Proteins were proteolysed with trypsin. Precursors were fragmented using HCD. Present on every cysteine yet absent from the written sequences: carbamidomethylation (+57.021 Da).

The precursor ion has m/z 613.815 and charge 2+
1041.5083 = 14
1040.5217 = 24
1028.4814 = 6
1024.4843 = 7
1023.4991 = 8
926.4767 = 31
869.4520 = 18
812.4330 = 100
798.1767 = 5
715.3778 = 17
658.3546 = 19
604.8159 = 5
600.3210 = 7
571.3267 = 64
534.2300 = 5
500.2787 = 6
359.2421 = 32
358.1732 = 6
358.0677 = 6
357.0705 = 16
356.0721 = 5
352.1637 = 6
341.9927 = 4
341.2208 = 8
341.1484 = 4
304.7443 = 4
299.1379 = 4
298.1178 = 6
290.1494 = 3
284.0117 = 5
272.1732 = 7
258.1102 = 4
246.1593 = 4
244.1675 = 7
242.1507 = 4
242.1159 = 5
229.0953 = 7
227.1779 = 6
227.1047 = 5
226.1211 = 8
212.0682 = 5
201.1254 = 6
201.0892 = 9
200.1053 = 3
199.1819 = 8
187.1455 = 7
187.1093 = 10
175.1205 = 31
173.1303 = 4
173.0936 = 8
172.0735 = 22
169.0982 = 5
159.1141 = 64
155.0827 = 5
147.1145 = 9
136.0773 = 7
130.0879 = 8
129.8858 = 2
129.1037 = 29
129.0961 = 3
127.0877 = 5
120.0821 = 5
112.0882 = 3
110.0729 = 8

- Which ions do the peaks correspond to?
  175.1205,y1 +R
246.1593,y2 +A
359.2421,y3 +L
571.3267,y5 +PD
658.3546,y6 +S
715.3778,y7 +G
812.4330,y8 +P
869.4520,y9 +G
926.4767,y10 +G
1040.5217,y11 +N
187.1093,b2 +SV
358.1732,b4 +NG
1023.4991,y11-NH3
169.0982,b2-H2O
341.1484,b4-NH3
159.1141,a2
604.8159,parent-H2O++
127.0877,int GP-CO
155.0827,int GP
172.0735,int NG
229.0953,int NGG
242.1159,int PGS
299.1379,int GPGS
112.0882,immonium R-NH3

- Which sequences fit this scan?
  SVNGGPGSPDLAR, probability 0.99

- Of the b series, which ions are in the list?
  b2 and b4.